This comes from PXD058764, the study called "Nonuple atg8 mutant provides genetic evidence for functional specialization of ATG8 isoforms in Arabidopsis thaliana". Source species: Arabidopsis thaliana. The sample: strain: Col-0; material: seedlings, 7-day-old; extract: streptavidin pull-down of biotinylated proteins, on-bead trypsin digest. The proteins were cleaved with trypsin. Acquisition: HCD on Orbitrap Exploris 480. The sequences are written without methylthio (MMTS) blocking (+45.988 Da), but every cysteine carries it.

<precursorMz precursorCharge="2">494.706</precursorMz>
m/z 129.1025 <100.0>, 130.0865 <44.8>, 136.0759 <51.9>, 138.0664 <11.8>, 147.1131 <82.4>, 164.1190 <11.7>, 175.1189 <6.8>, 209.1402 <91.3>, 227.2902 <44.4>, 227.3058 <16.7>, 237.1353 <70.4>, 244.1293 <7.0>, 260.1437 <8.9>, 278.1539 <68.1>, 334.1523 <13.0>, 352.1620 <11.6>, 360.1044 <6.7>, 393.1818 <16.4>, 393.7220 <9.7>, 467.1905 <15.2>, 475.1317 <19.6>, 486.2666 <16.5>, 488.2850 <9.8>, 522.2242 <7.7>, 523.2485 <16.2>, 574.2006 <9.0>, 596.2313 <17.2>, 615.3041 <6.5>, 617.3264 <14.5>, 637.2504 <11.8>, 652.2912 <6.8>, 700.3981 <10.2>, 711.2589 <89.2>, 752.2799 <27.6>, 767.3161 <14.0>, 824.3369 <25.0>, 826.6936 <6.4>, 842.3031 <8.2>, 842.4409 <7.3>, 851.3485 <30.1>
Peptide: HVDDEDMK
How sure: very high
Close rivals: none
Calculated mass: 987.3968 Da; Explained intensity: 71%; Bond coverage: 7 of 7; Precursor neutral mass: 987.397 Da
Peak labels:
147.1131  y1
278.1539  y2
393.1818  y3
522.2242  y4
637.2504  y5
752.2799  y6
851.3485  y7
237.1353  b2
352.1620  b3
467.1905  b4
596.2313  b5
711.2589  b6
842.3031  b7
129.1025  y1-H2O
130.0865  y1-NH3
260.1437  y2-H2O
334.1523  b3-H2O
209.1402  a2
360.1044  internal DDE
475.1317  internal DDED